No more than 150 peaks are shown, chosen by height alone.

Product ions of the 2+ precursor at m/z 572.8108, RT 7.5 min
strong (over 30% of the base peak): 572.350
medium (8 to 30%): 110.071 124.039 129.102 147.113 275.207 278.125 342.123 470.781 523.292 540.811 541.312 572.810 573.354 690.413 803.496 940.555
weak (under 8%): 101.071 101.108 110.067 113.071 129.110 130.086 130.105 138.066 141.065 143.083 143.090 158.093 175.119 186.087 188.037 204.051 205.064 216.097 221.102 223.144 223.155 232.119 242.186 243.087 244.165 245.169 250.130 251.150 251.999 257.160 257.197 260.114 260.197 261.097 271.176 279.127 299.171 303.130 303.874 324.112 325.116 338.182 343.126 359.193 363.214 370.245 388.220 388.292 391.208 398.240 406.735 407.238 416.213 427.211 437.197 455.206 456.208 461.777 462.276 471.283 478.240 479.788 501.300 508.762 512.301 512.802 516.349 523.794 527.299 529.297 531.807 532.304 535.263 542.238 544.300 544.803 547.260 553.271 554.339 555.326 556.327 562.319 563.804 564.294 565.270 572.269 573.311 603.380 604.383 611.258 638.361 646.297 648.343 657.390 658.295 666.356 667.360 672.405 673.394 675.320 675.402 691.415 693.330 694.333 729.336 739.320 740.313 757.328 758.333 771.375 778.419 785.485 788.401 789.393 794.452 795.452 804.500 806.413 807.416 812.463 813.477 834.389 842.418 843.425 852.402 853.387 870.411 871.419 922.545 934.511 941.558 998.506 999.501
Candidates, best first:
  GM(+15.99)HISSQIKK - secure, 99%
Modifications: oxidation on M2
Calculated monoisotopic mass: 1143.6070 Da
Precursor error: +0.0 ppm
Share of listed intensity explained: 62%
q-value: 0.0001
Protein: Titin (TTN, Q8WZ42)
Location: 784-793
Observed mass: 1143.607 Da
Residues the ladder does not order: none
Ions assigned: Imm-Q 101.071 | Imm-K 101.108 | Imm-H 110.071 | y1-H2O+ 129.102 | y1-NH3+ 130.086 | y1-H2O+ isotope 130.105 | b2-CH4SO+ 141.065 | y1+ 147.113 | b2+ 205.064 | int. SQ 216.097 | int. HI-CO 223.155 | int. IK 242.186 | int. HI 251.150 | y2-H2O+ 257.197 | y2+ 275.207 | b3-CH4SO+ 278.125 | b3-CH4SO+ isotope 279.127 | int. SSQ 303.130 | b3-H2O+ 324.112 | b3-H2O+ isotope 325.116 | int. HIS 338.182 | b3+ 342.123 | b3+ isotope 343.126 | int. QIK 370.245 | y3+ 388.292 | b4-CH4SO+ 391.208 | int. ISSQ 416.213 | a4+ 427.211 | b4-H2O+ 437.197 | b4+ 455.206 | b4+ isotope 456.208 | y8-H2O++ 461.777 | y8-H2O++ isotope 462.276 | y8++ 470.781 | y8++ isotope 471.283 | b5-CH4SO+ 478.240 | y9-CH4SO++ 512.301 | y9-CH4SO++ isotope 512.802 | y4+ 516.349 | p-CH4SO++ 540.811 | p-CH4SO++ isotope 541.312 | b5+ 542.238 | y9++ 544.300 | y9++ isotope 544.803 | p-H2O++ 563.804 | p-NH3++ 564.294 | b6-CH4SO+ 565.270 | p++ 572.810 | p++ isotope 573.311 | y5+ 603.380 | y5+ isotope 604.383 | b6-H2O+ 611.258 | y6-H2O+ 672.405 | y6+ 690.413 | y6+ isotope 691.415 | b7-CH4SO+ 693.330 | b7-CH4SO+ isotope 694.333 | a7+ 729.336 | b7-H2O+ 739.320 | b7+ 757.328 | b7+ isotope 758.333 | y7-H2O+ 785.485 | y7+ 803.496 | y7+ isotope 804.500 | b8-CH4SO+ 806.413 | b8-CH4SO+ isotope 807.416 | a8+ 842.418 | a8+ isotope 843.425 | b8-H2O+ 852.402 | b8-NH3+ 853.387 | b8+ 870.411 | b8+ isotope 871.419 | y8-H2O+ 922.545 | b9-CH4SO+ 934.511 | y8+ 940.555 | y8+ isotope 941.558 | b9+ 998.506 | b9+ isotope 999.501

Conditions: Sample from Homo sapiens. Experimental condition: material: right atrium biopsy; clinical group: mitral valve regurgitation; fraction: 12. Proteolysis was carried out with trypsin. MS instrument: Q Exactive | fragmentation: HCD.